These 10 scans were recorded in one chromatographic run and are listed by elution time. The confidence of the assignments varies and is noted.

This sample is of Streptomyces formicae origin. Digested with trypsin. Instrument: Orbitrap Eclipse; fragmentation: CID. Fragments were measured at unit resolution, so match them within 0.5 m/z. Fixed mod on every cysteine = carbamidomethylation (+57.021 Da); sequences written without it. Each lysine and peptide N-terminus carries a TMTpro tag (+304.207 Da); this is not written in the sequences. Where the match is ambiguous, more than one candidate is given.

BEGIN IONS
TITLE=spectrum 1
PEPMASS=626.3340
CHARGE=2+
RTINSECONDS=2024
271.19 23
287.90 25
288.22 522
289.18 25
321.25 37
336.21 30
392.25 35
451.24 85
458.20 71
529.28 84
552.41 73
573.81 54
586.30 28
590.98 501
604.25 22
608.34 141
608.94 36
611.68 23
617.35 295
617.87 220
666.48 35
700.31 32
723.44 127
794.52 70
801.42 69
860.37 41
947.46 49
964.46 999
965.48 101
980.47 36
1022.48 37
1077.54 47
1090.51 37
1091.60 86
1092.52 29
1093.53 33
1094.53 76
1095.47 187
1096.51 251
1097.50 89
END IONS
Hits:
#1 SAGNTNDLR	98%
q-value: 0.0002 | Protein: Cytochrome (KY5_6931, A0A291QJP6)
Peaks accounted for: y2-NH3 = 271.19; y2 = 288.22; b1 = 392.25; y8 = 860.37; b7-NH3 = 947.46; b7 = 964.46; b7 M+1 = 965.48; b8 = 1077.54

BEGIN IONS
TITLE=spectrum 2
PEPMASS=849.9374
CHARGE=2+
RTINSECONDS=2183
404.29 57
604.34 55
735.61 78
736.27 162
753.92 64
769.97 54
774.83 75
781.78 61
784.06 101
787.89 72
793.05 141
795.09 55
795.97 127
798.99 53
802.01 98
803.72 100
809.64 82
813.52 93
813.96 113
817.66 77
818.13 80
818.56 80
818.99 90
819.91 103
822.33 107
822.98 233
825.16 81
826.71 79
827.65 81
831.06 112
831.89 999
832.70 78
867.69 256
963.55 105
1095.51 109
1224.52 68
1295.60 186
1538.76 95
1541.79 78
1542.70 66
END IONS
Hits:
#1 VAEACGAPHAGAQR	90%
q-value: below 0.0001 | Protein: Methylmalonyl-CoA mutase (KY5_0405, A0A291Q1M1)
Peaks accounted for: b1 = 404.29; b3 = 604.34; y7 = 736.27; b5-H2O = 817.66; b7 = 963.55; y11 = 1095.51; y12 = 1224.52; y13 = 1295.60

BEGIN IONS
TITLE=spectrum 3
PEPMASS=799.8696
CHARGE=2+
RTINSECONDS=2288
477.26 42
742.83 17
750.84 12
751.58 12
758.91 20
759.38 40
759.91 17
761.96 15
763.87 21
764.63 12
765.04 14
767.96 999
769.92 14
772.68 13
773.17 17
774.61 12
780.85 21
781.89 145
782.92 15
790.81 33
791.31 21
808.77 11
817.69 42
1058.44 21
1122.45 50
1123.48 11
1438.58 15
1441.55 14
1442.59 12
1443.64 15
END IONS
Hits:
#1 GDGGNSWGNQM(+15.99)R	60%
Peaks accounted for: b2 = 477.26; prec-H2O²⁺ = 790.81; y10 = 1122.45; y10 M+1 = 1123.48

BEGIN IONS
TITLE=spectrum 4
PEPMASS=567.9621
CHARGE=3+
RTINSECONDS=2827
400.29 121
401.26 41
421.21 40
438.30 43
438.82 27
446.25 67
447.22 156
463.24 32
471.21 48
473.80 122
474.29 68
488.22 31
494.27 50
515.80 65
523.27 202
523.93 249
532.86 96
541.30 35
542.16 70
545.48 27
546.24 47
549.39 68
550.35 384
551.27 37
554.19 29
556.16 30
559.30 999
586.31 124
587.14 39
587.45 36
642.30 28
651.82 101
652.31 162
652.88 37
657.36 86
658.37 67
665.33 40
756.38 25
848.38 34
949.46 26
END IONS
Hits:
#1 GPESEAAVADAPAGR	90%
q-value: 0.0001 | Protein: Serine phosphatase RsbU, regulator of sigma subunit (KY5_3232c, A0A291Q8X7)
Peaks accounted for: y4 = 400.29; y4 M+1 = 401.26; y5 = 471.21; b7²⁺ = 473.80; b8²⁺ = 523.27; y6 = 586.31; y6 M+1 = 587.14; b11²⁺ = 652.31; y7 = 657.36; y8 = 756.38

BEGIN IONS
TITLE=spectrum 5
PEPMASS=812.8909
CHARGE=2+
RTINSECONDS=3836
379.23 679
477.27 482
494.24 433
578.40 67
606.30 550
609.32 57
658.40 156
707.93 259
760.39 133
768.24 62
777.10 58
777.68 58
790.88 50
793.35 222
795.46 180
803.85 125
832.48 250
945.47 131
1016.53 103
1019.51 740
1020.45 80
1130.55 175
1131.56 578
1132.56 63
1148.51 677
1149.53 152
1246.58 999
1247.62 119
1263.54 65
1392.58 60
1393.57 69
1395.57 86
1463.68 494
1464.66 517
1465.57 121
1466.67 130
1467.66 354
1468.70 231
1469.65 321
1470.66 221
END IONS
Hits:
#1 GDEPELADDFGR	99%
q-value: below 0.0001 | Protein: Siderophore biosynthesis non-ribosomal peptide synthetase modules, Bacillibactin synthetase component F (KY5_0657c, A0A291Q2F5)
Peaks accounted for: y3 = 379.23; b2 = 477.27; y4 = 494.24; a3 = 578.40; b3 = 606.30; y5 = 609.32; y7 = 793.35; prec-H2O²⁺ = 803.85; b5 = 832.48; b6 = 945.47; b7 = 1016.53; y9 = 1019.51; y9 M+1 = 1020.45; y10-H2O = 1130.55; b8 = 1131.56; b8 M+1 = 1132.56; y10 = 1148.51; y10 M+1 = 1149.53; b9 = 1246.58; b9 M+1 = 1247.62; y11 = 1263.54; b10 = 1393.57

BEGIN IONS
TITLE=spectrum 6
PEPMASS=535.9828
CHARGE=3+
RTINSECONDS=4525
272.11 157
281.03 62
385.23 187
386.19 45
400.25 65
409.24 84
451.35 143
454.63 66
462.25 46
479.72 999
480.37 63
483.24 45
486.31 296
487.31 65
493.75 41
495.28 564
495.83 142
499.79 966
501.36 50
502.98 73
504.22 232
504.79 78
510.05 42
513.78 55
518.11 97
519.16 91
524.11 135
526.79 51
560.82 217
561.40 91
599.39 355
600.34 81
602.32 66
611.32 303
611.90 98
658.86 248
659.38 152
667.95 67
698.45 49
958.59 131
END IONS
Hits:
#1 AVTACTVLTLPR	90%
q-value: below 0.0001 | Protein: cAMP-binding proteins-catabolite gene activator and regulatory subunit of cAMP-dependent protein kinase (KY5_5379, A0A291QFU9)
Peaks accounted for: y2 = 272.11; y3 = 385.23; y3 M+1 = 386.19; y7²⁺ = 400.25; y8²⁺ = 480.37; y4 = 486.31; y4 M+1 = 487.31; b7-H2O²⁺ = 495.28; b7²⁺ = 504.22; b8²⁺ = 560.82; y5 = 599.39; y5 M+1 = 600.34; b9-H2O²⁺ = 602.32; b9²⁺ = 611.32; b10-H2O²⁺ = 658.86; b10²⁺ = 667.95; y6 = 698.45

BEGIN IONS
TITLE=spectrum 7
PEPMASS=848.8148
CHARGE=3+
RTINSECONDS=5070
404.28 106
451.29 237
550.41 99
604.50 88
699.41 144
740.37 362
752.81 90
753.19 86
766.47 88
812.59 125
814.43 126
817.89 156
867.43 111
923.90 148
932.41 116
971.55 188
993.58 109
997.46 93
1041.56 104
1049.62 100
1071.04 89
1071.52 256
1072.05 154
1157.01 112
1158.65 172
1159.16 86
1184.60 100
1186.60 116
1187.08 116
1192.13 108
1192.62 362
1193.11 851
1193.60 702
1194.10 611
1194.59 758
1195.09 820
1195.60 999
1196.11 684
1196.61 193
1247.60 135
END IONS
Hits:
#1 VAEFINAPSRDEVIFTK	90%
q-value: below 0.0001 | Protein: cysteine desulfurase (KY5_1842c, A0A291Q4Z5)
Peaks accounted for: b1 = 404.28; y1 = 451.29; b3 = 604.50; y3 = 699.41; b11²⁺ = 752.81; y4 = 812.59; b12²⁺ = 817.89; b13²⁺ = 867.43; b14²⁺ = 923.90; b15²⁺ = 997.46; b7 = 1049.62; y16²⁺ = 1071.52

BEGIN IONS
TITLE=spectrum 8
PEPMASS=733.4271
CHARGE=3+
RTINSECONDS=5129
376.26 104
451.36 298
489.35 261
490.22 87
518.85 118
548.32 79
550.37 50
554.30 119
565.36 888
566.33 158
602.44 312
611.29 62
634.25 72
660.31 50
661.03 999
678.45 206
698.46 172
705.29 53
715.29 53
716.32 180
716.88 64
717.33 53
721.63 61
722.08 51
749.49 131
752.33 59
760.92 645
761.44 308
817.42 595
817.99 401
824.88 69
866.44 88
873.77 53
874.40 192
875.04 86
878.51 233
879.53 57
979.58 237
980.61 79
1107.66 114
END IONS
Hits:
#1 YGVELIGANVEAINK	99%
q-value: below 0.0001 | Protein: Carbamoyl phosphate synthase large chain (carB, A0A291Q485)
Peaks accounted for: y1 = 451.36; y6²⁺ = 489.35; b7²⁺ = 518.85; y2-NH3 = 548.32; b8²⁺ = 554.30; y2 = 565.36; y2 M+1 = 566.33; b9-H2O²⁺ = 602.44; b9²⁺ = 611.29; b10²⁺ = 661.03; y3 = 678.45; b11-H2O²⁺ = 716.32; y4 = 749.49; b12²⁺ = 760.92; b13²⁺ = 817.42; b5 or y14²⁺ = 866.44; b14²⁺ = 874.40; y5 = 878.51; y5 M+1 = 879.53; b6 = 979.58; b6 M+1 = 980.61; b8 = 1107.66

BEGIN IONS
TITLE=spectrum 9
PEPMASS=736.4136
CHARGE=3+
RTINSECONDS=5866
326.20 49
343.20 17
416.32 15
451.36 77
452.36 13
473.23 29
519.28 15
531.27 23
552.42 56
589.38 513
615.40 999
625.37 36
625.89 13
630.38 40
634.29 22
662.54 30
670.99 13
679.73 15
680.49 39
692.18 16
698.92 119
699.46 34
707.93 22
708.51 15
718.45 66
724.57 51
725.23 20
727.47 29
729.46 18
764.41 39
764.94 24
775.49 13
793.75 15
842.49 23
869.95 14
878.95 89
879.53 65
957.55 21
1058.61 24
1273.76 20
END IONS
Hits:
#1 LNSAEAFETFLQTK	90%
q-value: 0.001 | Protein: Multifunctional 2-oxoglutarate metabolism enzyme (KY5_5413c, A0A291QFE9)
Peaks accounted for: y1 = 451.36; y1 M+1 = 452.36; y2 = 552.42; b9-H2O²⁺ = 625.37; b9²⁺ = 634.29; y3 = 680.49; b10-H2O²⁺ = 698.92; b10²⁺ = 707.93; b11²⁺ = 764.41; b13²⁺ = 878.95

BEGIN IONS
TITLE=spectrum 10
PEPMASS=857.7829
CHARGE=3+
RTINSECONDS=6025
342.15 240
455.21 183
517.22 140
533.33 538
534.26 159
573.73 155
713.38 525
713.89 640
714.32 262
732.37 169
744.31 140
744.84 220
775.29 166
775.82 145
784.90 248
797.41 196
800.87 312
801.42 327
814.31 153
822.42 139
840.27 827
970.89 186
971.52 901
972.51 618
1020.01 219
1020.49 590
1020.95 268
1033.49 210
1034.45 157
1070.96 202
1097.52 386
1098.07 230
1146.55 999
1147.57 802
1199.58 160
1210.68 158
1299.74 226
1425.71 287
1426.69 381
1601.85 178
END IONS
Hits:
#1 AVGAADDELPDELPELVTAWR	90%
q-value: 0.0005 | Protein: Regulatory protein (KY5_7601, A0A291QLP7)
Peaks accounted for: b8²⁺ = 517.22; y4 = 533.33; y4 M+1 = 534.26; y12²⁺ = 713.38; b12²⁺ = 744.84; b13²⁺ = 800.87; b14-H2O²⁺ = 840.27; b16²⁺ = 970.89; y8 = 971.52; y8 M+1 = 972.51; b17²⁺ = 1020.01; y18²⁺ = 1020.95; b8 = 1033.49; b8 M+1 = 1034.45; b18²⁺ = 1070.96; b9 = 1146.55; b9 M+1 = 1147.57; b20²⁺ = 1199.58; y12 = 1425.71